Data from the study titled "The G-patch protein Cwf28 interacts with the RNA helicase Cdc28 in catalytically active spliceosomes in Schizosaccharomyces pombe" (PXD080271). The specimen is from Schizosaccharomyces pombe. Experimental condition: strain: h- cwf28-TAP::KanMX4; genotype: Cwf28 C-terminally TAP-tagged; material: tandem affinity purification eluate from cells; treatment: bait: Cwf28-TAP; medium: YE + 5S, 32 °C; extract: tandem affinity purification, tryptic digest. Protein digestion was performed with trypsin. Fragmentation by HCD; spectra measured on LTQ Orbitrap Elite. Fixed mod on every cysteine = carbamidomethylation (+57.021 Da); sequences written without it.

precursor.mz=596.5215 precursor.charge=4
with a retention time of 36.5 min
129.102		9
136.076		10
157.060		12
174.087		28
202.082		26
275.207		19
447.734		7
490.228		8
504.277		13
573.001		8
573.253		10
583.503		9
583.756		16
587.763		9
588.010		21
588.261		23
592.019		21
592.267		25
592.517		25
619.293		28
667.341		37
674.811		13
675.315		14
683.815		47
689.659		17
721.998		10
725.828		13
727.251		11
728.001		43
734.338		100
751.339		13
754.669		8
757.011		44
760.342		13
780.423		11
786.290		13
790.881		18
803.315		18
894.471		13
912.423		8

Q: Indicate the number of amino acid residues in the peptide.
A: 20 amino acid residues.

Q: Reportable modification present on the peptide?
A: None.

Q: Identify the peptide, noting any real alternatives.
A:
  NSDDKDQLTENNDNLYNDKK (0.99)

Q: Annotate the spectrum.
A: 275.207 y2, 504.277 y4, 667.341 y5, 780.423 y6, 894.471 y7, 447.734 y7²⁺, 619.293 y10²⁺, 683.815 y11²⁺, 734.338 y12²⁺, 790.881 y13²⁺, 912.423 y15²⁺, 689.659 y17³⁺, 728.001 y18³⁺, 757.011 y19³⁺, 202.082 b2, 803.315 b7, 129.102 y1-H2O, 674.811 y11-H2O²⁺, 725.828 y12-NH3²⁺, 786.290 b7-NH3, 174.087 a2, 592.019 precursor-H2O⁴⁺, 592.267 precursor-NH3⁴⁺, 136.076 immonium Y, 592.517 precursor-NH3⁴⁺ 13C, 675.315 y11-H2O²⁺ 13C

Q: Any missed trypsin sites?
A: 2 altogether: after K5 and K19.